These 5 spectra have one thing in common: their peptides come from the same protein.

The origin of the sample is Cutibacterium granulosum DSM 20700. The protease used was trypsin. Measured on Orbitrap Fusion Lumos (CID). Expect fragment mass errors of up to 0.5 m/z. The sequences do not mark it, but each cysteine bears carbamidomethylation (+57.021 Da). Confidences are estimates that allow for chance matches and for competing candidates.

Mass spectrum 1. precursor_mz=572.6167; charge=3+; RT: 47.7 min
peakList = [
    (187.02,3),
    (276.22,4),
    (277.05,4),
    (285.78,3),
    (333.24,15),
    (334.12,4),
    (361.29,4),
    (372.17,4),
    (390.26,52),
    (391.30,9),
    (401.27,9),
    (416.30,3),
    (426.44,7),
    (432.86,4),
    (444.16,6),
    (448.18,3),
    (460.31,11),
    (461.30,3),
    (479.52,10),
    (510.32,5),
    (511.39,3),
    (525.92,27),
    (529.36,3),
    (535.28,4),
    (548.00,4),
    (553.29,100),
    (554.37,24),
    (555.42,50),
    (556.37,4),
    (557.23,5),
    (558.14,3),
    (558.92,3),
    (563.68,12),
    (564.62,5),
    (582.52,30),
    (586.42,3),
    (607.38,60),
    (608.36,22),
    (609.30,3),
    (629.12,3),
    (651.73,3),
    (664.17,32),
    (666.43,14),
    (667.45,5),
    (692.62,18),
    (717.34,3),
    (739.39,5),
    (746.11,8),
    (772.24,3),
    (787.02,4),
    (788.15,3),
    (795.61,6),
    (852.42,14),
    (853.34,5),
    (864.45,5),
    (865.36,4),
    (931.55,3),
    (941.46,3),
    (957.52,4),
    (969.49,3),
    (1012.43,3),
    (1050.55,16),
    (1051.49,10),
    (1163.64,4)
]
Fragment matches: y2+ +TR 276.22; y3+ +G 333.24; y4+ +G 390.26; y5+ +Y 553.29; y6+ +I 666.43; y8+ +GE 852.42; y9+ +C 1012.43; y10++ +P 555.42; b3+ +RGF 361.29; b4+ +V 460.31; b5+ +F 607.38; b7+ +PC 864.45; b7++ 432.86; b9+ +GE 1050.55; b9++ 525.92; b10+ +I 1163.64; b10++ 582.52; b11++ +Y 664.17; b12++ +G 692.62; y5-H2O+ 535.28; y4+ 13C 391.30; y5+ 13C 554.37; b5+ 13C 608.36; y6+ 13C 667.45; y8+ 13C 853.34; b9+ 13C 1051.49
Suggested sequence: RGFVFPCGEIYGGTR
Confidence in the match: 0.99
Alternatives: n/a

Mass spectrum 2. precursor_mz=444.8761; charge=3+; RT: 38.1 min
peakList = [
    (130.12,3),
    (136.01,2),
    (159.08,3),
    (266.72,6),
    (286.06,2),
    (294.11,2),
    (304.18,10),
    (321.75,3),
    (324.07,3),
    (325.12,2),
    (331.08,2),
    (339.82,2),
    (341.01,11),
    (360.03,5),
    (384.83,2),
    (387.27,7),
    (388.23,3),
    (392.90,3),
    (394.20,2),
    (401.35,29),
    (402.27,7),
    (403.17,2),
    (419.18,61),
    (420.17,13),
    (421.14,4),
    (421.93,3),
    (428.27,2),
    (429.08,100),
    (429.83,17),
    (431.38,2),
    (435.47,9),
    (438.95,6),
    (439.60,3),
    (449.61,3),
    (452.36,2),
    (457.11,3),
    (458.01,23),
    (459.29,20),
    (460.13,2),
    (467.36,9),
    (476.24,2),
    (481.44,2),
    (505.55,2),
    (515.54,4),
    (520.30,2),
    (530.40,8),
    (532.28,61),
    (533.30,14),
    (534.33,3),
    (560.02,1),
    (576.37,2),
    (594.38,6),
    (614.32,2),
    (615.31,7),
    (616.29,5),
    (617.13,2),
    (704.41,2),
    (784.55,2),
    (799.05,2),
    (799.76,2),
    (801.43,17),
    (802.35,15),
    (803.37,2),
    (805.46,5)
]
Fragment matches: y2+ +ER 304.18; y3+ +D 419.18; y4+ +I 532.28; y4++ 266.72; b2+ +WH 324.07; b3+ +Q 452.36; b4+ +Y 615.31; b5+ +W 801.43; b5++ 401.35; b6++ +I 458.01; y3+ 13C 420.17; y4+ 13C 533.30
Suggested sequence: WHQYWIDER
Confidence in the match: 0.99
Alternatives: n/a

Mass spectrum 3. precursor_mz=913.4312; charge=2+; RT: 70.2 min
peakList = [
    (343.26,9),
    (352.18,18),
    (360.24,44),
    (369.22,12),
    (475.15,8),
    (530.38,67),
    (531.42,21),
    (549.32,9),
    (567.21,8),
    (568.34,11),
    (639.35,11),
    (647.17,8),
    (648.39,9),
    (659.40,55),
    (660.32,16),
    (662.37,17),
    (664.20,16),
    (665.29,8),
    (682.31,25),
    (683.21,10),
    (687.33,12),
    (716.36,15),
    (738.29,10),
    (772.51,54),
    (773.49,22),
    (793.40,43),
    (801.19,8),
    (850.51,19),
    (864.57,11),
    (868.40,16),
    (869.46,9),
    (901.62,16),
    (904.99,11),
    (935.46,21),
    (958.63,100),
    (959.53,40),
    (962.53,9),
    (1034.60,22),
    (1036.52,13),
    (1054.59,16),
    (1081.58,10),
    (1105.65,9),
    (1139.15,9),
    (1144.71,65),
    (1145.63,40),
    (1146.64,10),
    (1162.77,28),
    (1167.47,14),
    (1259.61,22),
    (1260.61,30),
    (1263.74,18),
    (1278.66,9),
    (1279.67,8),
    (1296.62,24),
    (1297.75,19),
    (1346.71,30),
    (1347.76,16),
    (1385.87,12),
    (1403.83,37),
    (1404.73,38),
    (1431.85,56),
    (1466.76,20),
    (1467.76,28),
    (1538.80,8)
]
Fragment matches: y3+ +ANR 360.24; y5+ +GI 530.38; y6+ +E 659.40; y7+ +L 772.51; y8+ +E 901.62; y9+ +G 958.63; y10+ +W 1144.71; y11+ +D 1259.61; y12+ +S 1346.71; y13+ +G 1403.83; b3+ +FGF 352.18; b6+ +AGS 567.21; b7+ +D 682.31; b8+ +W 868.40; b10+ +GE 1054.59; b11+ +L 1167.47; b12+ +E 1296.62; b14+ +GI 1466.76; y3-NH3+ 343.26; b6-H2O+ 549.32; b8-H2O+ 850.51; b10-H2O+ 1036.52; b12-H2O+ 1278.66; y5+ 13C 531.42; y6+ 13C 660.32; b7+ 13C 683.21; y7+ 13C 773.49; b8+ 13C 869.46; y9+ 13C 959.53; y10+ 13C 1145.63; b12-H2O+ 13C 1279.67; b12+ 13C 1297.75; y12+ 13C 1347.76; y13+ 13C 1404.73
Suggested sequence: FGFAGSDWGELEGIANR
Confidence in the match: 0.99
Alternatives: n/a

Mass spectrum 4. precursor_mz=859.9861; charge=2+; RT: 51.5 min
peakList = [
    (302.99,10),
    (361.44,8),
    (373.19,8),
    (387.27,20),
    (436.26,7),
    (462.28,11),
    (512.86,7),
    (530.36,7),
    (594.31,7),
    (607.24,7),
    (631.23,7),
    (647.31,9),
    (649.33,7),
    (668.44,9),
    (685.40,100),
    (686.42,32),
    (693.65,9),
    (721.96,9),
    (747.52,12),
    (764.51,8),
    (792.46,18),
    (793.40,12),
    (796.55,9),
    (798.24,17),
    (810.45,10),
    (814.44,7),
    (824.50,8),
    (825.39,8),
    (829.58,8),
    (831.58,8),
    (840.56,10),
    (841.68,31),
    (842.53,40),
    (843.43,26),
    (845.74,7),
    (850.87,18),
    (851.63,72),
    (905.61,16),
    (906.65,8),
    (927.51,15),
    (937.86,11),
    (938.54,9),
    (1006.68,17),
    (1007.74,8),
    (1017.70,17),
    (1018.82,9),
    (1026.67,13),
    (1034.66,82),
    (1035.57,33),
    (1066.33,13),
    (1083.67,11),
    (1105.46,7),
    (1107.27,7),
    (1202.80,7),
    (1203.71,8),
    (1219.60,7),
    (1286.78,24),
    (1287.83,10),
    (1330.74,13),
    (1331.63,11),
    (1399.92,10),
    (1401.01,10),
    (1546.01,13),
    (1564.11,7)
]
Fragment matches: y7+ 685.40; y8+ +E 814.44; y9+ +I 927.51; y10+ +V 1026.67; y12+ +PY 1286.78; y13+ +L 1399.92; b4+ 530.36; b6+ +YV 792.46; b7+ +I 905.61; b8+ +E 1034.66; b10+ +PA 1202.80; b12+ +AG 1330.74; y7-NH3+ 668.44; y8-H2O+ 796.55; a6+ 764.51; parent-H2O++ 850.87; y7+ 13C 686.42; b7+ 13C 906.65; b8+ 13C 1035.57; y12+ 13C 1287.83; b12+ 13C 1331.63; y13+ 13C 1401.01
Suggested sequence: RYLPYVIEPAAGLTR
Confidence in the match: 0.99
Alternatives: n/a

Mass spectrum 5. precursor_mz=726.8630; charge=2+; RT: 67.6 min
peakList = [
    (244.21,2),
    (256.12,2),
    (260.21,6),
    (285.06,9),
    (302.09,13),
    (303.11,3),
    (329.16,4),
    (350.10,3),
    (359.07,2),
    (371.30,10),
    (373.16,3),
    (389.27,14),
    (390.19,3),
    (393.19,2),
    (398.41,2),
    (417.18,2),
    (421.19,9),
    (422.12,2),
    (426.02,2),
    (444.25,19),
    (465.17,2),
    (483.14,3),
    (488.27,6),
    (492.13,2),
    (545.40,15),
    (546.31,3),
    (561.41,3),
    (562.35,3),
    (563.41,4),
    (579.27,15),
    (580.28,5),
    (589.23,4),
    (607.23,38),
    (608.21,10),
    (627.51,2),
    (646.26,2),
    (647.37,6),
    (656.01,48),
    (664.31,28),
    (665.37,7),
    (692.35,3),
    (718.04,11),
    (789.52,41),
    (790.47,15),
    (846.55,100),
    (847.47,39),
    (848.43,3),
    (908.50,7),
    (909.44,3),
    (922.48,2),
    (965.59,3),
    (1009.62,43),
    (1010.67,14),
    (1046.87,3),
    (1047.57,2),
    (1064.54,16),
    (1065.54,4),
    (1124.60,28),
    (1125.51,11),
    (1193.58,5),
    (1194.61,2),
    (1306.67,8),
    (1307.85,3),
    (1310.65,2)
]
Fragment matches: y2+ +LK 260.21; y3+ +E 389.27; y4+ +V 488.27; y5+ +G 545.40; y6+ +F 692.35; y7+ +P 789.52; y8+ +G 846.55; y9+ +Y 1009.62; y10+ +D 1124.60; y11++ +W 656.01; b3+ +AAW 329.16; b4+ +D 444.25; b5+ +Y 607.23; b6+ +G 664.31; b8+ +PF 908.50; b9+ +G 965.59; b10+ +V 1064.54; b11+ +E 1193.58; b12+ +L 1306.67; y3-H2O+ 371.30; b5-H2O+ 589.23; a5+ 579.27; parent-H2O++ 718.04; y3+ 13C 390.19; y5+ 13C 546.31; b5+ 13C 608.21; b6+ 13C 665.37; y7+ 13C 790.47; y8+ 13C 847.47; b8+ 13C 909.44; y9+ 13C 1010.67; b10+ 13C 1065.54; y10+ 13C 1125.51; b11+ 13C 1194.61; b12+ 13C 1307.85
Suggested sequence: AAWDYGPFGVELK
Confidence in the match: 0.99
Alternatives: n/a

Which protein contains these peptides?
Glycine--tRNA ligase (glyQS, U1GP05).

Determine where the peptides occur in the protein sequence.
RGFVFPCGEIYGGTR (17-31), AAWDYGPFGVELK (32-44), WHQYWIDER (229-237), FGFAGSDWGELEGIANR (275-291), RYLPYVIEPAAGLTR (317-331).

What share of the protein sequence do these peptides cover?
Covered residues: 69/463 (15%).